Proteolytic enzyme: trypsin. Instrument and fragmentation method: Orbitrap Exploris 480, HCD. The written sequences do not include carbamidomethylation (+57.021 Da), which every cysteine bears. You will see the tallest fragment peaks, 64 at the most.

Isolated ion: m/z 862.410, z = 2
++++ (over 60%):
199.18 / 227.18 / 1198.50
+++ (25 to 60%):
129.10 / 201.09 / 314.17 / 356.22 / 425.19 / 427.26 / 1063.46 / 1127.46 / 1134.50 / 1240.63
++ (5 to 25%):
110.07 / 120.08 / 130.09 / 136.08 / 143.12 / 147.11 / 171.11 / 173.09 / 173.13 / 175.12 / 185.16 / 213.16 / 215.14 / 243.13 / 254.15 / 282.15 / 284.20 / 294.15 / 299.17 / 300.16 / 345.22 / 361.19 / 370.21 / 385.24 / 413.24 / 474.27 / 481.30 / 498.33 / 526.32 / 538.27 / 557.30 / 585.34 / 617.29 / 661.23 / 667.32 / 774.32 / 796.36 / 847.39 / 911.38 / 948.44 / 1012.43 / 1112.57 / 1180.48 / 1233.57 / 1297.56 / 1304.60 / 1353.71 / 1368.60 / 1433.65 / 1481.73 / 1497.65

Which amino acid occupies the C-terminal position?
Lysine (K)

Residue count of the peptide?
Residue count: 15.

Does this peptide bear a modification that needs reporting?
Reportable modification: yes; oxidation on M14.

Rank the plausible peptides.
{"LLEAVADTDEELMM[Oxidation]K": 0.95}

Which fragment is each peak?
129.10  y1-H2O
130.09  y1-NH3
143.12  int(AV-CO)
147.11  y1
171.11  int(AV)
173.09  int(EA-CO)
199.18  a2
201.09  int(EA)
215.14  int(LE-CO)
227.18  b2
243.13  int(LE)
282.15  int(EAV-H2O)
294.15  y2
300.16  int(EAV)
314.17  int(LEA)
356.22  b3
361.19  y3-CH4SO
413.24  int(LEAV)
425.19  y3
427.26  b4
474.27  y4-CH4SO
498.33  a5
526.32  b5
538.27  y4
667.32  y5
796.36  y6
847.39  y7-CH4SO
911.38  y7
948.44  y8-CH4SO
1012.43  y8
1063.46  y9-CH4SO
1127.46  y9
1134.50  y10-CH4SO
1180.48  y10-H2O
1198.50  y10
1233.57  y11-CH4SO
1297.56  y11
1304.60  y12-CH4SO
1368.60  y12
1433.65  y13-CH4SO
1497.65  y13

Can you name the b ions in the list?
b2, b3, b4 and b5.

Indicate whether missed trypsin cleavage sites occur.
Zero missed sites.

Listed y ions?
y1, y2, y3, y4, y5, y6, y7, y8, y9, y10, y11, y12 and y13.

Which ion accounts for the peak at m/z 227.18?
The peak at m/z 227.18 is assigned to b2, which represents the first 2 residues (LL), charge 1+.